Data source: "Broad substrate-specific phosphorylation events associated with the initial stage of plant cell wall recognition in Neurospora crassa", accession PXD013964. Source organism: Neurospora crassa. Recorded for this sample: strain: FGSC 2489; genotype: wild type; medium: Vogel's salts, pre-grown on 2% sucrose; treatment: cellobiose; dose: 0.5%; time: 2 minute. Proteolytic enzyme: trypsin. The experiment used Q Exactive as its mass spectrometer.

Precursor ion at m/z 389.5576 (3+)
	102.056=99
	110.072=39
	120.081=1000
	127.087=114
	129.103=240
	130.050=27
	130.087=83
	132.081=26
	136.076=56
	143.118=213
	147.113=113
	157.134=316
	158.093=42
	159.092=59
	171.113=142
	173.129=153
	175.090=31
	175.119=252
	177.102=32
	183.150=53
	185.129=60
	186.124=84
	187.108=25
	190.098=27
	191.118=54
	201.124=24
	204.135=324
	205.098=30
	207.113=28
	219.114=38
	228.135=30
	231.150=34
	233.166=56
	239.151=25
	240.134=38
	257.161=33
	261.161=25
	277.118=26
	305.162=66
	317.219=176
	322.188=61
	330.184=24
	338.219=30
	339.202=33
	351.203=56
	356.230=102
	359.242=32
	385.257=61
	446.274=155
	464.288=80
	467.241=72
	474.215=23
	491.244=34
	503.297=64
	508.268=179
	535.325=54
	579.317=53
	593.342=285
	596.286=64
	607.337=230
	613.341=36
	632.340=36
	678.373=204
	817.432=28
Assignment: KQVFEAFLGK
Certainty: 99%
Modified residues: none
Elemental formula: C56H87N13O14
Theoretical neutral mass: 1165.6495 Da
Cleavages seen: 8 of 9
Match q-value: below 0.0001
Species: Neurospora crassa
Residues the ladder does not order: K1-Q2
Annotation: 120.08 b2-18^2, 204.14 y2, 129.10 y1-18, 317.22 y3, 446.27 y4-18, 147.11 y1, 356.23 b3, 102.06 immonium E, 186.12 y2-18, 130.09 y1-17, 464.29 y4, 503.30 b4, 535.33 y5, 240.13 b2-17, 632.34 b5, 257.16 b2, 339.20 b3-17, 338.22 b3-18, 239.15 b2-18, 187.11 y2-17